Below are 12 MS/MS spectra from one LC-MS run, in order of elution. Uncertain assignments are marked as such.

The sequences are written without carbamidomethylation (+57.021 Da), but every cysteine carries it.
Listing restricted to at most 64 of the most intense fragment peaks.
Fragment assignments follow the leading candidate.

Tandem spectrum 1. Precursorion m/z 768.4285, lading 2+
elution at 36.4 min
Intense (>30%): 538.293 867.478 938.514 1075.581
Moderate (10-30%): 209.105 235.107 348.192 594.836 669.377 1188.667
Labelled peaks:
y8 867.478
y9 +A 938.514
y10 +H 1075.581
y10++ 538.293
y11 +I 1188.667
y11++ 594.836
b2 +AY 235.107
b3 +I 348.192
b6 +IHA 669.377
int. HA 209.105
First choice: AYIIHAGQVLTHGR (probable, 90%)
Molecular formula: C69H110N22O18; Backbone bonds with an ion: 5 of 13; Measured neutral mass: 1534.842 Da; Residues whose order the peaks leave open: A1-Y2, G7-R14

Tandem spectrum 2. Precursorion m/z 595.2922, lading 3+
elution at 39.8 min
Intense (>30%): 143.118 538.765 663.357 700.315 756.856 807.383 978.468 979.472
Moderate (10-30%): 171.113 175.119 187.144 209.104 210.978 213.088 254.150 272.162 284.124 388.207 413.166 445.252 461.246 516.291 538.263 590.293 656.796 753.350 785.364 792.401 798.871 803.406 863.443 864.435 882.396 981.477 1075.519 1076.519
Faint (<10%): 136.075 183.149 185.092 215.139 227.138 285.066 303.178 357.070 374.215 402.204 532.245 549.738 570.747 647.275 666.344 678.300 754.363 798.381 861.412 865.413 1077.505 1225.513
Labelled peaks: none made
First choice: no peptide assigned
Measured neutral mass: 1782.855 Da

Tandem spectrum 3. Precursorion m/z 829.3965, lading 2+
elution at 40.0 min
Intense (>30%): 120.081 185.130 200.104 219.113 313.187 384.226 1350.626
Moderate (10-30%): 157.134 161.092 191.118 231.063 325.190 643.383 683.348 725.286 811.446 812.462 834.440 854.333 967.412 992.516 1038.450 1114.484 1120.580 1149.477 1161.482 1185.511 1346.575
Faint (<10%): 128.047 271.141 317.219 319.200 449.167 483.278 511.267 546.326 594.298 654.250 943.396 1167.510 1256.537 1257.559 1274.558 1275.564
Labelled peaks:
y2 +AA 161.092
y11 1161.482
y12 +I 1274.558
b2 +LA 185.130
b3 +Q 313.187
b4 +A 384.226
b8 834.440
b10 +GT 992.516
b11 +Q 1120.580
b13 +N[Deamidated]D 1350.626
y9-H2O 943.396
y12-H2O 1256.537
y12-NH3 1257.559
a2 157.134
int. FA-CO 191.118
int. AQ 200.104
int. FA 219.113
int. N[Deamidated]D 231.063
int. AQA 271.141
int. N[Deamidated]DFA 449.167
F immonium 120.081
y12 iso1 1275.564
First choice: LAQAIEAHGTQN[Deamidated]DFAA (probable, 95%)
Molecular formula: C71H108N20O26; Backbone bonds with an ion: 9 of 15; Measured neutral mass: 1656.778 Da; Residues whose order the peaks leave open: L1-A2, E6-H8, G9-T10, N12-D13

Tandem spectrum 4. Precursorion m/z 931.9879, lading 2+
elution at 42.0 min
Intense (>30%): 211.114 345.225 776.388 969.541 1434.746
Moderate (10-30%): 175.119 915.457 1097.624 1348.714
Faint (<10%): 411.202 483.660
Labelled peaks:
y1 +R 175.119
y3 +GI 345.225
y9 969.541
y10 +K 1097.624
y13 +SSY 1434.746
b5-H2O 411.202
First choice: GQTAASSYKPAVLEN[Deamidated]GIR (probable, 90%)
Molecular formula: C80H131N23O28; Backbone bonds with an ion: 5 of 17; Measured neutral mass: 1861.961 Da; Residues whose order the peaks leave open: G1-A5, S6-Y8, P10-N15, G16-I17

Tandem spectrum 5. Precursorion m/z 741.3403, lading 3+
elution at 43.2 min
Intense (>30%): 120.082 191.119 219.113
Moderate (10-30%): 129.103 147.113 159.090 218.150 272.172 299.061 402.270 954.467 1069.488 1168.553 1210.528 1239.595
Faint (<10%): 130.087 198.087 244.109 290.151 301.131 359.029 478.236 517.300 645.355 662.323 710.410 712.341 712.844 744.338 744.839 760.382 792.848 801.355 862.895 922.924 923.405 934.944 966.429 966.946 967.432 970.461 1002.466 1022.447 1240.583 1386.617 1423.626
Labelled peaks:
y1 +K 147.113
y2 +A 218.150
y4 +AI 402.270
y5 +D 517.300
y6 +Q 645.355
y7 +D 760.382
y9 +GH 954.467
y10 +D 1069.488
y11 +V 1168.553
y12 +A 1239.595
y13 +M[Oxidation] 1386.617
y14++ +T 744.338
y15++ +N 801.355
y17++ +GW 922.924
y18++ +S 966.429
b2 +FA 219.113
b3 +A 290.151
y1-H2O 129.103
y1-NH3 130.087
y14-CH4SO++ 712.341
y15-NH3++ 792.848
a2 191.119
int. GW 244.109
int. WN 301.131
F immonium 120.082
W immonium 159.090
y14-CH4SO++ iso1 712.844
y14++ iso1 744.839
First choice: FAASGWNTM[Oxidation]AVDGHDQDAIAK as its M+1 isotope (secure, 99%)
Molecular formula: C95H141N27O33S; Backbone bonds with an ion: 16 of 20; Measured neutral mass: 2220.999 Da (M+1 peak); Residues whose order the peaks leave open: F1-A2, G5-W6, G13-H14, A18-I19

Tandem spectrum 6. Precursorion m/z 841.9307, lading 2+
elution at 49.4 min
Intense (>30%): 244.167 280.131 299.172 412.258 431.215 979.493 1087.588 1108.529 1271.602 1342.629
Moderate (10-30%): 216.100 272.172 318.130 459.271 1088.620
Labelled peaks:
y5 459.271
y10 979.493
y11 +E 1108.529
y12 +Y 1271.602
y13 +A 1342.629
b4 412.258
int. NT 216.100
int. VQA 299.172
First choice: LVQAYENTSAFGGIGR (probable, 90%)
Molecular formula: C74H115N21O24; Backbone bonds with an ion: 5 of 15; Measured neutral mass: 1681.847 Da; Residues whose order the peaks leave open: L1-Q3, N7-F11, G12-R16

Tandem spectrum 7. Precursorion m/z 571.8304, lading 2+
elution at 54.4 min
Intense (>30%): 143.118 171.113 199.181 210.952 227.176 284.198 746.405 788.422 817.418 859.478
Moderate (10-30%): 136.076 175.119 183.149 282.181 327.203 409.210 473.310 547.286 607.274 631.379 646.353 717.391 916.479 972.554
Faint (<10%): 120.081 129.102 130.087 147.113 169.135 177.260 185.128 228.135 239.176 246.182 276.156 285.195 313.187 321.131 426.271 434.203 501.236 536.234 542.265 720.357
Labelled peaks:
y1 +R 175.119
y4 +SGN[Deamidated] 434.203
y5 +L 547.286
y6 +V 646.353
y7 +A 717.391
y8 +A 788.422
y9 +A 859.478
y10 +I 972.554
b2 +GL 171.113
b3 +I 284.198
b5 +AA 426.271
a2 143.118
int. AAAV 313.187
int. IAAA 327.203
First choice: GLIAAAVLSGN[Deamidated]R (probable, 95%)
Molecular formula: C49H87N15O16; Backbone bonds with an ion: 8 of 11; Measured neutral mass: 1141.646 Da; Residues whose order the peaks leave open: G1-L2, S9-N11

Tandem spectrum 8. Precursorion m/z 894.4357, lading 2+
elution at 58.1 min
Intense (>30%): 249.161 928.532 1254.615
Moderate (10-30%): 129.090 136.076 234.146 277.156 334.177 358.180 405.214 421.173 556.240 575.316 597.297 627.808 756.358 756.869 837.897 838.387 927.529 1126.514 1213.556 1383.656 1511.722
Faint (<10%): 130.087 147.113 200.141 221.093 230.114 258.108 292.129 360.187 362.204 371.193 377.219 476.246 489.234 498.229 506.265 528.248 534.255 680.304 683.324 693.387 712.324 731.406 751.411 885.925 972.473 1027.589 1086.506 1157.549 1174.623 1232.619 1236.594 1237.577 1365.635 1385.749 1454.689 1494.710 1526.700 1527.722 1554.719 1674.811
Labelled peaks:
y1 +K 147.113
y2 +S 234.146
y4 +GA 362.204
y6 +GG 476.246
y7 +V 575.316
y8 +D[Cation:Na] 712.324
y10 +FL 972.473
y11 +N 1086.506
y12 +A 1157.549
y13 +P 1254.615
y13++ 627.808
y14 +E 1383.656
y15 +A 1454.689
y16 +G 1511.722
y16++ 756.358
y17++ +Y 837.897
b2 +LY 277.156
b3 +G 334.177
b4 +A 405.214
b5 +E 534.255
b11 1213.556
b16 1554.719
y1-NH3 130.087
y13-H2O 1236.594
y13-NH3 1237.577
y14-H2O 1365.635
y14-H2O++ 683.324
a2 249.161
a4 377.219
a5 506.265
parent-NH3++ 885.925
int. YG 221.093
int. GAE 258.108
int. YGA 292.129
int. YGAE 421.173
int. PANFLD[Cation:Na] 680.304
Y immonium 136.076
First choice: LYGAEPANFLDVGGGASK + a sodium ion in place of a proton (+21.982 Da) (site open) (probable, 90%)
Measured neutral mass: 1786.857 Da

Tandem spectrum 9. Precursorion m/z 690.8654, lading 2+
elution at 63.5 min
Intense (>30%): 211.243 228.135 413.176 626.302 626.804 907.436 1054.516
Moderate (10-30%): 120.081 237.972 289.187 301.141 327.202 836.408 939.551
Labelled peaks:
y3 +AAK 289.187
y8 836.408
y9 +A 907.436
y10 +F 1054.516
b2 +IN 228.135
b3 +V 327.202
F immonium 120.081
First choice: INVFAFN[Deamidated]GDIAAK (favoured, 80%) or none of these (outside chance, 20%)
Measured neutral mass: 1379.716 Da

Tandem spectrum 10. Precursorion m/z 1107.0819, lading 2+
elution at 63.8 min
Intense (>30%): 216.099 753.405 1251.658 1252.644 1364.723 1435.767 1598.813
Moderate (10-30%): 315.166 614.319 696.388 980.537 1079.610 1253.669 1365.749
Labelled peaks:
y6 696.388
y7 +G 753.405
y9 +VQ 980.537
y10 +V 1079.610
y12 +GD 1251.658
y13 +I 1364.723
y14 +A 1435.767
y15 +Y 1598.813
b2 +TN 216.099
b3 +V 315.166
b6 +EGI 614.319
First choice: TNVEGIYAIGDVVQGPMLAHK as its M+1 isotope (secure, 99%)
Molecular formula: C98H158N26O30S; Backbone bonds with an ion: 10 of 20; Measured neutral mass: 2212.149 Da (M+1 peak); Residues whose order the peaks leave open: T1-N2, E4-I6, G10-D11, V13-Q14, P16-K21

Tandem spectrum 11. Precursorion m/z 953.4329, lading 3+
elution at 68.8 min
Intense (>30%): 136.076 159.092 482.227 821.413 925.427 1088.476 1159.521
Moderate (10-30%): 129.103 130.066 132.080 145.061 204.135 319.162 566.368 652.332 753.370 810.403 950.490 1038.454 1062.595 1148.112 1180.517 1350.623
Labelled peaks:
y2 +GK 204.135
y3 +D 319.162
y4 +Y 482.227
y6 +GL 652.332
y8 +GT 810.403
y9 +N[Deamidated] 925.427
y11 +AY 1159.521
b2 +SG 145.061
b12 1180.517
b14 +VA 1350.623
y1-H2O 129.103
Y immonium 136.076
W immonium 159.092
First choice: SGALESGFTQSDVAYWAYN[Deamidated]GTGLYDGK (probable, 90%)
Molecular formula: C128H180N30O45; Backbone bonds with an ion: 10 of 26; Measured neutral mass: 2857.277 Da; Residues whose order the peaks leave open: S1-G2, A3-D12, V13-A14, Y15-W16, A17-Y18, G20-T21, G22-L23, G26-K27

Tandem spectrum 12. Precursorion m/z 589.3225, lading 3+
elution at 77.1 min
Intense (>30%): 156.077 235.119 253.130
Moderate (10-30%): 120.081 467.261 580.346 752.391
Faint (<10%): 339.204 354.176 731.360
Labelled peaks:
y1 +H 156.077
y2 +P 253.130
y3 +T 354.176
y4 +L 467.261
y5 +I 580.346
y2-H2O 235.119
int. PLQ 339.204
F immonium 120.081
First choice: FSTPLQGLENVILTPH (probable, 90%)
Molecular formula: C81H128N20O24; Backbone bonds with an ion: 5 of 15; Measured neutral mass: 1764.946 Da; Residues whose order the peaks leave open: F1-V11

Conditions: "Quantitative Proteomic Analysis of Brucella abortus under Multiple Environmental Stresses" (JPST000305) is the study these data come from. organism=Brucella abortus. Conditions of this sample: strain: 104-M; material: cells. Proteolysis: trypsin. For these measurements the instrument was Q Exactive.